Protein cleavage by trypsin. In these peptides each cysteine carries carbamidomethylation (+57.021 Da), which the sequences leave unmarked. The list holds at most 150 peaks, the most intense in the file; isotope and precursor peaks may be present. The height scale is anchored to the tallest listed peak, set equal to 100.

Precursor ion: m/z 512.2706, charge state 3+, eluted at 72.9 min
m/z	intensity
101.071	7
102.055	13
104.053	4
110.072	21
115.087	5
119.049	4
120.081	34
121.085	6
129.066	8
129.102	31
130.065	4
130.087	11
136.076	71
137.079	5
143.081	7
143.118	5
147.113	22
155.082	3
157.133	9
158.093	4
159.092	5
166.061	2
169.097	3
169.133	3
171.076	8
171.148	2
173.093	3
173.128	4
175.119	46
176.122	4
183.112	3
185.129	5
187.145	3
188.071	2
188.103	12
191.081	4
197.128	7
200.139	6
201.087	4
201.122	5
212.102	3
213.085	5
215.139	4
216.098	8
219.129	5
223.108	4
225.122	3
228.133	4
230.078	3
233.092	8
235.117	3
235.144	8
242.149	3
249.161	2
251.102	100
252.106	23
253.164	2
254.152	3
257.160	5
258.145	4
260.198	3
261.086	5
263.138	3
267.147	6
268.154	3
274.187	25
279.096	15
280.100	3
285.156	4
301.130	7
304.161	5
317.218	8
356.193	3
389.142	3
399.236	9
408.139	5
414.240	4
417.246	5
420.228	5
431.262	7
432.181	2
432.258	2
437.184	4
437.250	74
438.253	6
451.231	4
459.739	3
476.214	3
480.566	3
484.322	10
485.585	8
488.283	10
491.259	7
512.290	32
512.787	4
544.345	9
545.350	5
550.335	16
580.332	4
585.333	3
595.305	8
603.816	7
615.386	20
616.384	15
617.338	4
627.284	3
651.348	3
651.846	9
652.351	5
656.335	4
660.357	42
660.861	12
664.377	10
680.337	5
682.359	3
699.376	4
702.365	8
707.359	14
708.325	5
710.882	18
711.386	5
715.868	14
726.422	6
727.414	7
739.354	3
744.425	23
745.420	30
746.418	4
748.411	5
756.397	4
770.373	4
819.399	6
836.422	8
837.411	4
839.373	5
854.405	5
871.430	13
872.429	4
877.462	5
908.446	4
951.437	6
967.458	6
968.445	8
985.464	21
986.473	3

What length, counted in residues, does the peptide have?
The peptide is 13 residues long.

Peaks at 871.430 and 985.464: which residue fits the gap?
Subtraction gives 114.034, which matches the residue mass of asparagine (N) (114.043).

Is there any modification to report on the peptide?
None.

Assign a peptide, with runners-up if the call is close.
1. NTLRVDGDNIYVR 99%

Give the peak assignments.
mz,ion
175.119,y1
274.187,y2
437.250,y3
219.129,y3++
550.335,y4
664.377,y5
836.422,y7
603.816,y10++
660.357,y11++
710.882,y12++
216.098,b2
699.376,b6
756.397,b7
871.430,b8
985.464,b9
158.093,y1-NH3
257.160,y2-NH3
420.228,y3-NH3
819.399,y7-NH3
595.305,y10-NH3++
651.348,y11-H2O++
651.846,y11-NH3++
702.365,y12-NH3++
682.359,b6-NH3
854.405,b8-NH3
967.458,b9-H2O
968.445,b9-NH3
188.103,a2
187.145,internal-TL-CO
197.128,internal-TL-H2O
200.139,internal-NI-CO
215.139,internal-TL
228.133,internal-NI
230.078,internal-DN
235.144,internal-YV-CO
263.138,internal-YV
136.076,Imm-Y
137.079,Imm-Y isotope
176.122,y1 isotope
438.253,y3 isotope
652.351,y11-NH3++ isotope
660.861,y11++ isotope
711.386,y12++ isotope
872.429,b8 isotope
986.473,b9 isotope
Probably mixed in: DYEALNGLK [z=2] - y1 147.113, y2 260.198, b2 279.096, y3 317.218, b3 408.139, y4 431.262, y5 544.345, y6 615.386, y7 744.425